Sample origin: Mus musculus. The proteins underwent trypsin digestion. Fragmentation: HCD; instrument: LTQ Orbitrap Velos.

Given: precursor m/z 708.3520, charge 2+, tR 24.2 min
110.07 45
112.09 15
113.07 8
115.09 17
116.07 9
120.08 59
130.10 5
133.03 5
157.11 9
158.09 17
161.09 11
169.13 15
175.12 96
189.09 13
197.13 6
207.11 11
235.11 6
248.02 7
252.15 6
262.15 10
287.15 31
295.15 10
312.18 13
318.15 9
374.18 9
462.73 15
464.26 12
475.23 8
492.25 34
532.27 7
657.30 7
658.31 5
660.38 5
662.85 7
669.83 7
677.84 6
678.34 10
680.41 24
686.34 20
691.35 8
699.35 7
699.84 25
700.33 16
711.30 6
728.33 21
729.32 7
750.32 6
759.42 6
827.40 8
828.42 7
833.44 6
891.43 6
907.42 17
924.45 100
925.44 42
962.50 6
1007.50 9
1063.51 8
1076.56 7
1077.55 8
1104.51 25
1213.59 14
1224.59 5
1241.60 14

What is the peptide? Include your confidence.
TSFRPVAC[Carbamidomethyl]ANHR (very strong, 99%)

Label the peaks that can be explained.
imm. H at 110.07, imm. R-NH3 at 112.09, imm. F at 120.08, y1-H2O at 157.11, y1-NH3 at 158.09, a2 at 161.09, PV-CO internal at 169.13, y1 at 175.12, b2 at 189.09, PV internal at 197.13, SF-CO internal at 207.11, SF internal at 235.11, y2-NH3 at 295.15, y2 at 312.18, b3-H2O at 318.15, y8++ at 462.73, a4 at 464.26, b4-NH3 at 475.23, b4 at 492.25, y9-NH3++ at 532.27, y5 at 657.30, p-H2O++ at 699.35, p-NH3++ at 699.84, y6-NH3 at 711.30, y6 at 728.33, b7 at 759.42, y7 at 827.40, y8-NH3 at 907.42, y8 at 924.45, y9-NH3 at 1063.51, b10 at 1104.51, a11 at 1213.59, b11 at 1241.60

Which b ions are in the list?
b2, b4, b7, b10 and b11.